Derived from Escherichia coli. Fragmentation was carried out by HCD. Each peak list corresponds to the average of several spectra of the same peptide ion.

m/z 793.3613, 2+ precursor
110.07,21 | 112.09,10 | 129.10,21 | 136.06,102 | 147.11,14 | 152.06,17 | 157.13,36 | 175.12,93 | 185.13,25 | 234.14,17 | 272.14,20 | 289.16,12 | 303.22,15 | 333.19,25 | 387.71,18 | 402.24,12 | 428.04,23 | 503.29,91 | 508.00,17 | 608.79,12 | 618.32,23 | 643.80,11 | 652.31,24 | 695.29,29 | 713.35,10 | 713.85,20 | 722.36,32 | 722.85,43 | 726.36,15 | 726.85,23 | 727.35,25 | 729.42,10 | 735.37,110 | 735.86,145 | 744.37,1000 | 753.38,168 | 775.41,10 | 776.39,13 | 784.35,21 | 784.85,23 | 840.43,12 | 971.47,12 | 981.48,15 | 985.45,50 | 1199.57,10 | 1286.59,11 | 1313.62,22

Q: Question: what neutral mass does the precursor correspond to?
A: 1584.708 Da, the result of (m/z minus 1.00728) times 2.

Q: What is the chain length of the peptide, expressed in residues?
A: Length: 13 residues.

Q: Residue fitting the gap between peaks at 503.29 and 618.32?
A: For a gap of 115.03, the match is aspartate (D), with residue mass 115.03.

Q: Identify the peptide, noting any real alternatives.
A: ALSNNMT(+79.97)RDTLNR
Confidence in the match: good
Also possible: ALS(+79.97)NNMTRDTLNR - speculative
Positional isomers that this scan does not fully resolve.

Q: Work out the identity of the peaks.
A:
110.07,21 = ? | 112.09,10 = R-NH3 immonium | 129.10,21 = ? | 136.06,102 = ? | 147.11,14 = ? | 152.06,17 = ? | 157.13,36 = a2 | 175.12,93 = y1 | 185.13,25 = b2 | 234.14,17 = ? | 272.14,20 = y2-NH3 | 289.16,12 = y2 | 303.22,15 = ? | 333.19,25 = ? | 387.71,18 = y6(2+) | 402.24,12 = y3 | 428.04,23 = ? | 503.29,91 = y4 | 508.00,17 = ? | 608.79,12 = y10-H3PO4(2+) | 618.32,23 = y5 | 643.80,11 = ? | 652.31,24 = y11-H3PO4(2+) | 695.29,29 = ? | 713.35,10 = ? | 713.85,20 = ? | 722.36,32 = ? | 722.85,43 = ? | 726.36,15 = ? | 726.85,23 = ? | 727.35,25 = ? | 729.42,10 = ? | 735.37,110 = ? | 735.86,145 = ? | 744.37,1000 = prec-H3PO4(2+) | 753.38,168 = ? | 775.41,10 = ? | 776.39,13 = ? | 784.35,21 = prec-H2O(2+) | 784.85,23 = prec-NH3(2+) | 840.43,12 = ? | 971.47,12 = ? | 981.48,15 = ? | 985.45,50 = b9-H3PO4 | 1199.57,10 = ? | 1286.59,11 = ? | 1313.62,22 = b12-H3PO4